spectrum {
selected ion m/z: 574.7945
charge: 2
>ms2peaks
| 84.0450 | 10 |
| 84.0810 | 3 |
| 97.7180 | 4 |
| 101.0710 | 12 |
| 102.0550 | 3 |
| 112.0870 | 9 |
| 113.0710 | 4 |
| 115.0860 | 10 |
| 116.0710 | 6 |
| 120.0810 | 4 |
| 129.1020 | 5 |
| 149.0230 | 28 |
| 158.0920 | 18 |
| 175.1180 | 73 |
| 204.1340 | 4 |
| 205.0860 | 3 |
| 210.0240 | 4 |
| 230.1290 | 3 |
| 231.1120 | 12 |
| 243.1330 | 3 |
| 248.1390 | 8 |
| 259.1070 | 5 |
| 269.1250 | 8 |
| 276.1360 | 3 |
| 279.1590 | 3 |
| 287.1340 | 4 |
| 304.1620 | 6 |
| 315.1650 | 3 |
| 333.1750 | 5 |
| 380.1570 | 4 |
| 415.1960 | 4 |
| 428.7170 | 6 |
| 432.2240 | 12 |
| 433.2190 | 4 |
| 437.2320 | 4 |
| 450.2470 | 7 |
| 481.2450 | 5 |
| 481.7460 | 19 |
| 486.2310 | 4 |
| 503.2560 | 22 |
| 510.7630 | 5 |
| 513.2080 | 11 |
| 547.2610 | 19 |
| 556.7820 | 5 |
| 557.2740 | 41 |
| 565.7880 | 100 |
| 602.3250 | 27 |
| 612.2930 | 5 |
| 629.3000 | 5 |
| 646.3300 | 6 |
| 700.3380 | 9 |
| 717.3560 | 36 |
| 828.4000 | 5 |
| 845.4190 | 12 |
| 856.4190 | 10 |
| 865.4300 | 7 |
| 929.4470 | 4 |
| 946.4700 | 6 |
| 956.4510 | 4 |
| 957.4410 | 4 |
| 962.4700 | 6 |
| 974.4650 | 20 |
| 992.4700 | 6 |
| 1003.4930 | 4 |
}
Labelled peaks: precursor-H2O++ = 565.79, y1 = 175.12, b6 = 717.36, y5 = 602.33, y4 = 503.26, b8 = 974.47, b4 = 547.26, y1-NH3 = 158.09, y3 = 432.22, a1 = 101.07, b7 = 845.42, y7-NH3 = 856.42, imm E-H2O = 84.05, imm R-NH3 = 112.09, b6-NH3 = 700.34, a2 = 248.14, a8 = 946.47, y7-NH3++ = 428.72, y2 = 304.16, b5 = 646.33, b7-NH3 = 828.40, y8++ = 510.76, b5-NH3 = 629.30, b2-NH3 = 259.11, imm F = 120.08, b8-H2O = 956.45, y8-NH3 = 1003.49, y3-NH3 = 415.20, y2-NH3 = 287.13, y7++ = 437.23, b8-NH3 = 957.44, y4-NH3 = 486.23, b2 = 276.14, imm E = 102.06
Top candidate: QFRDVAQER (0.99)
Modified residues: none; Error: +0.9 ppm; Backbone bonds with an ion: 7 of 8; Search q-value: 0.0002; Neutral mass: 1147.574 Da; Order not fixed by the main ion series: R3-D4

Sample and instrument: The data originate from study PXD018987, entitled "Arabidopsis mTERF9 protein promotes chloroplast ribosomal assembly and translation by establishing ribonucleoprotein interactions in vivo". Sample source (organism): Arabidopsis thaliana. The protease here was trypsin. These spectra were measured on Q Exactive.